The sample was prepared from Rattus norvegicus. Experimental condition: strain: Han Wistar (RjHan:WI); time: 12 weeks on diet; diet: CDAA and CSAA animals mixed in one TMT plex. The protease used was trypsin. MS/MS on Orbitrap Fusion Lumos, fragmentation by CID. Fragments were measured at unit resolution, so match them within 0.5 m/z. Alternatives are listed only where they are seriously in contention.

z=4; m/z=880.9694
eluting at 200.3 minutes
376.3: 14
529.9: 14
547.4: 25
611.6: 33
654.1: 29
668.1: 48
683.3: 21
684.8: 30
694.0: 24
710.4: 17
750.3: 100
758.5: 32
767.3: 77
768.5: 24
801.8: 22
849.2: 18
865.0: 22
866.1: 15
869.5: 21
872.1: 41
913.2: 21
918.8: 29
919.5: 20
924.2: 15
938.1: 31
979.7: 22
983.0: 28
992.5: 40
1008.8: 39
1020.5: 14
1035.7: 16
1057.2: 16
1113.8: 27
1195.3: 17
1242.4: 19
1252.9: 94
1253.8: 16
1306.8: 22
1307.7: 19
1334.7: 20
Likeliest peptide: [+229.1629]-ELLVTYGEDTADRPLLPIYN[+0.9840]HLGYGNK[+229.1629]
Match probability: 0.80
Measured neutral mass: 3519.848 Da
Fragment annotation: y1 +K[+229.1629] = 376.3, y3 +GN = 547.4, y4 +Y = 710.4, y5 +G = 767.3, y18^3+ = 758.5, y24^3+ = 979.7, b16^2+ = 1008.8, b17^2+ +P = 1057.2, b18^2+ +I = 1113.8, b19^2+ +Y = 1195.3, b20^2+ +N[+0.9840] = 1252.9, b23^3+ +HLG = 938.1, b24^3+ +Y = 992.5, y22^3+ or b22-H2O^3+ = 913.2, y5 iso1 = 768.5